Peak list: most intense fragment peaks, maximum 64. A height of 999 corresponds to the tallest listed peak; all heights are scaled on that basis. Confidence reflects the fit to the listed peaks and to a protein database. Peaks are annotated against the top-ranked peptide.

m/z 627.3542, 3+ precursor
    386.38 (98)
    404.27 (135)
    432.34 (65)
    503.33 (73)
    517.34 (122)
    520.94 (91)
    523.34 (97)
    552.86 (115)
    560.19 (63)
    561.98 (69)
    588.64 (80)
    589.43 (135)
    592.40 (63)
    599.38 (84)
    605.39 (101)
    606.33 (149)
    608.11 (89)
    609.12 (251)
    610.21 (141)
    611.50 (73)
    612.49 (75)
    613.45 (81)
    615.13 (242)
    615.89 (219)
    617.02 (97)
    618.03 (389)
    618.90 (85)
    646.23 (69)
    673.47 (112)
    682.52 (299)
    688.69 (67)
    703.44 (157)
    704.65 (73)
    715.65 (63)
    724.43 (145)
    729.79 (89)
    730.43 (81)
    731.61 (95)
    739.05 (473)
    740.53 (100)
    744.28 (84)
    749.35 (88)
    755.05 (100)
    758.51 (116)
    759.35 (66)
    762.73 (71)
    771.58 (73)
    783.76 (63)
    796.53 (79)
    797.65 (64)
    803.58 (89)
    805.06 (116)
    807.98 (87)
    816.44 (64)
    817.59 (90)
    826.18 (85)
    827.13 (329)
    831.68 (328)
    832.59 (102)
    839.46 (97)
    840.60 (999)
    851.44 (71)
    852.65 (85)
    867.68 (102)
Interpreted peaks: 404.27 (y3) | 517.34 (y4) | 758.51 (y6) | 805.06 (y14(2+)) | 840.60 (y15(2+)) | 724.43 (b7) | 561.98 (b11(2+)) | 682.52 (b13(2+)) | 739.05 (b14(2+)) | 803.58 (b15(2+)) | 867.68 (b16(2+)) | 612.49 (y5-18) | 613.45 (y5-17) | 831.68 (y15-18(2+)) | 740.53 (y13(2+) or y6-18) | 759.35 (y6 iso1)
Match: SLAESVHLATLQLLEQK (prob. 99%)
Elemental formula: C83H142N22O27
Monoisotopic mass: 1879.0415 Da
Error: -0.4 ppm
Cleavages seen: 8 of 16
Measured neutral mass: 1879.041 Da
Stretches of unproven order: S1-L2, E4-H7, L8-L11, Q12-L13

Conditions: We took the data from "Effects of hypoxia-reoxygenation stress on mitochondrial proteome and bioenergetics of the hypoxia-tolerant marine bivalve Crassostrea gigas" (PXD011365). Taxonomy: Magallana gigas. Sample details: material: gill mitochondria; extract: phosphoprotein-enriched mitochondrial proteins. The protease here was trypsin. Fragment tolerance: 0.5 m/z.